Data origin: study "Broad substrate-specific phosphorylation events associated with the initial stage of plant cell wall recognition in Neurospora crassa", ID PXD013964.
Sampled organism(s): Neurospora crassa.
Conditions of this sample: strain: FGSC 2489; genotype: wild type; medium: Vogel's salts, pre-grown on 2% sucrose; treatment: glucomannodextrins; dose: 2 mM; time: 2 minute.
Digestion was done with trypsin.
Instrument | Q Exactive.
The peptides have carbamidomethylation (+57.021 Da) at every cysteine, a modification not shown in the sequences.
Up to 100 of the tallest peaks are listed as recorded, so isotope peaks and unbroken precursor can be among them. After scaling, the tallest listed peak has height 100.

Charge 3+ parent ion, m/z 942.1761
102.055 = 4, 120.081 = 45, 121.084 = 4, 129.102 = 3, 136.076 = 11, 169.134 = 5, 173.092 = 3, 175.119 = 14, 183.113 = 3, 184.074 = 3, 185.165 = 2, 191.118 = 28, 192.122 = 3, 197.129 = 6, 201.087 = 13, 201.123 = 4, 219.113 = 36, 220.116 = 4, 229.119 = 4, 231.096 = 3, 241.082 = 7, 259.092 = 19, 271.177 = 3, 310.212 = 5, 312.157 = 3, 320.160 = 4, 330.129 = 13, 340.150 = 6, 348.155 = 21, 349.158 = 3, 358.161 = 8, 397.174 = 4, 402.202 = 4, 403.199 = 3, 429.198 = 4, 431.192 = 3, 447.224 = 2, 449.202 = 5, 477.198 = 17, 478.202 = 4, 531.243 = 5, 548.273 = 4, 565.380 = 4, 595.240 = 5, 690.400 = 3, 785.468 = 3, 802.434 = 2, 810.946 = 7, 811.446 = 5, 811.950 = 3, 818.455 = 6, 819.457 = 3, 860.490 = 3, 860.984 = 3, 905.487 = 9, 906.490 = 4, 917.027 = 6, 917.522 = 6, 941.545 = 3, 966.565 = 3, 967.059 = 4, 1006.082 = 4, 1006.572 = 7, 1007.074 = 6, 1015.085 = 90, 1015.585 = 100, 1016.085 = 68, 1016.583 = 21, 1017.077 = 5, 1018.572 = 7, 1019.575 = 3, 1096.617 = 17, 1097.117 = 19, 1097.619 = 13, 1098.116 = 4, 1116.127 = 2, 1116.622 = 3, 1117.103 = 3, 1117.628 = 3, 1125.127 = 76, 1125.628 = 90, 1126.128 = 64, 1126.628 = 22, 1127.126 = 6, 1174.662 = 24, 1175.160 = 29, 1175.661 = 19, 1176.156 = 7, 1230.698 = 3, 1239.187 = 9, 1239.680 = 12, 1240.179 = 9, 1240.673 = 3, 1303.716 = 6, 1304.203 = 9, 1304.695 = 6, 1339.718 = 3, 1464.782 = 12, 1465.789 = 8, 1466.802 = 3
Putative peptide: FAEEVGYPVLVRPSYVLSGAAMTVIR (near certain)
Formula: C130H206N32O36S | Error: +2.5 ppm | Share of listed intensity explained: 94% | Bonds covered: 16 of 25 | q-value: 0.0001 | Protein match: Carbamoyl phosphate synthase arginine-specific large chain, mitochondrial (arg-3, Q7SH52) | Position in protein: 779-804 | Precursor neutral mass: 2823.506 Da
Ion assignments:
| m/z | ion |
|---|---|
| 175.119 | y1 |
| 690.400 | y6 |
| 818.455 | y8 |
| 905.487 | y9 |
| 1018.572 | y10 |
| 1464.782 | y14 |
| 810.946 | y15²⁺ |
| 860.490 | y16²⁺ |
| 917.027 | y17²⁺ |
| 966.565 | y18²⁺ |
| 1015.085 | y19²⁺ |
| 1096.617 | y20²⁺ |
| 1125.127 | y21²⁺ |
| 1174.662 | y22²⁺ |
| 1239.187 | y23²⁺ |
| 1303.716 | y24²⁺ |
| 219.113 | b2 |
| 348.155 | b3 |
| 477.198 | b4 |
| 271.177 | y2-NH3 |
| 802.434 | y15-NH3²⁺ |
| 1006.082 | y19-H2O²⁺ |
| 1006.572 | y19-NH3²⁺ |
| 1116.127 | y21-H2O²⁺ |
| 191.118 | a2 |
| 320.160 | a3 |
| 449.202 | a4 |
| 169.134 | int. PV-CO |
| 173.092 | int. AE-CO |
| 183.113 | int. LS-H2O |
| 197.129 | int. PV |
| 201.087 | int. AE |
| 201.123 | int. LS |
| 229.119 | int. EV |
| 231.096 | int. EE-CO |
| 241.082 | int. EE-H2O |
| 259.092 | int. EE |
| 310.212 | int. PVL |
| 330.129 | int. AEE |
| 340.150 | int. EEV-H2O |
| 358.161 | int. EEV |
| 403.199 | int. AMTV |
| 429.198 | int. AEEV |
| 447.224 | int. PSYV |
| 565.380 | int. PVLVR |
| 102.055 | imm E |
| 120.081 | imm F |
| 136.076 | imm Y |
| 121.084 | imm F M+1 |
| 192.122 | a2 M+1 |
| 220.116 | b2 M+1 |
| 349.158 | b3 M+1 |
| 478.202 | b4 M+1 |
| 811.446 | y15²⁺ M+1 |
| 811.950 | y15²⁺ M+2 |
| 819.457 | y8 M+1 |
| 860.984 | y16²⁺ M+1 |
| 906.490 | y9 M+1 |
| 917.522 | y17²⁺ M+1 |
| 967.059 | y18²⁺ M+1 |
| 1007.074 | y19-NH3²⁺ M+1 |
| 1015.585 | y19²⁺ M+1 |
| 1016.085 | y19²⁺ M+2 |
| 1016.583 | y19²⁺ M+3 |
| 1019.575 | y10 M+1 |
| 1097.117 | y20²⁺ M+1 |
| 1097.619 | y20²⁺ M+2 |
| 1098.116 | y20²⁺ M+3 |
| 1116.622 | y21-H2O²⁺ M+1 |
| 1125.628 | y21²⁺ M+1 |
| 1126.128 | y21²⁺ M+2 |
| 1126.628 | y21²⁺ M+3 |
| 1175.160 | y22²⁺ M+1 |
| 1175.661 | y22²⁺ M+2 |
| 1176.156 | y22²⁺ M+3 |
| 1239.680 | y23²⁺ M+1 |
| 1240.179 | y23²⁺ M+2 |
| 1240.673 | y23²⁺ M+3 |
| 1465.789 | y14 M+1 |
| 1466.802 | y14 M+2 |